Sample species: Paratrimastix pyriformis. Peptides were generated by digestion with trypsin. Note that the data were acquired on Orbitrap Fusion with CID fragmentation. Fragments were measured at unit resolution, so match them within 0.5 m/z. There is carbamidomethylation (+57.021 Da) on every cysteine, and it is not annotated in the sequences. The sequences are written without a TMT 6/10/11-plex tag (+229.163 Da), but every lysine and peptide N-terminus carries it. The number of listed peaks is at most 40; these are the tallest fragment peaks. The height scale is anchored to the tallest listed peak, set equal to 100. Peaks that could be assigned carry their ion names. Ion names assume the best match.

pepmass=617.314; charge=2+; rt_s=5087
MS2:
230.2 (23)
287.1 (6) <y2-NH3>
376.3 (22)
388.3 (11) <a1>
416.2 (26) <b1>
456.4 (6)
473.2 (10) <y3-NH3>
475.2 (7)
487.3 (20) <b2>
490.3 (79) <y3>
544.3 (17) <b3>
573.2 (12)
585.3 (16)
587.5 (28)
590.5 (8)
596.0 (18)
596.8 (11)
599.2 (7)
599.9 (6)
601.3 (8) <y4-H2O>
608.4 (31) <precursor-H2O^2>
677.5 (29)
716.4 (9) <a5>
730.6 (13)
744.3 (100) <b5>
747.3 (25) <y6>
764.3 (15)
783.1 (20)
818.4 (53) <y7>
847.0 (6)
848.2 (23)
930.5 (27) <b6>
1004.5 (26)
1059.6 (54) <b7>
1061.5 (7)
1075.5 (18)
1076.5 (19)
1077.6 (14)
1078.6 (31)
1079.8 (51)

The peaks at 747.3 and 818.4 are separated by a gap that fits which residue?
Subtraction gives 71.1, which matches the residue mass of alanine (A) (71.0).

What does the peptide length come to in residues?
Residues: 8.

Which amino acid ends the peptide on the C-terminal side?
R (arginine).

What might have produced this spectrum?
WAGAEWER (confidence 99%)

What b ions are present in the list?
b1, b2, b3, b5, b6 and b7.